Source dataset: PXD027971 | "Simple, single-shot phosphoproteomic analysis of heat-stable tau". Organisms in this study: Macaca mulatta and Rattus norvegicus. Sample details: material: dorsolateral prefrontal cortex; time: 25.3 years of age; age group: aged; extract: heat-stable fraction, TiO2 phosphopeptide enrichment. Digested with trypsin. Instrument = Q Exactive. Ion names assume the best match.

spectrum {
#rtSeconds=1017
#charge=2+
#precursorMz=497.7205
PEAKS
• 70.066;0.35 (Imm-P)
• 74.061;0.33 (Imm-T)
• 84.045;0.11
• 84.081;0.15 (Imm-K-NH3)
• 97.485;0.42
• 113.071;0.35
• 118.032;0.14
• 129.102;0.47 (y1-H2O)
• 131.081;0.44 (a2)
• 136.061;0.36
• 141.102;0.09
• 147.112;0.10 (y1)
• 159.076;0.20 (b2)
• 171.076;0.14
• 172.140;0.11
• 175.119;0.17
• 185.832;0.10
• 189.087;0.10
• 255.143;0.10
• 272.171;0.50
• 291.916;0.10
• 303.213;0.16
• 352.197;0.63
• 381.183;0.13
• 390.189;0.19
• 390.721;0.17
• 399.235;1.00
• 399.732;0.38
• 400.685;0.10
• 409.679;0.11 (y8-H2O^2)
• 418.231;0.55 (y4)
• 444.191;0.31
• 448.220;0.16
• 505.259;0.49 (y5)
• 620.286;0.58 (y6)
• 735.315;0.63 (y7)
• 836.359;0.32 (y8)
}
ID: ASTDN(deam)SPSSK 99%
Mods: deamidation on N5; Calculated monoisotopic mass: 993.4251 Da; Cleavages seen: 6 of 9; Order not shown by the fragments: A1-S2, P7-S9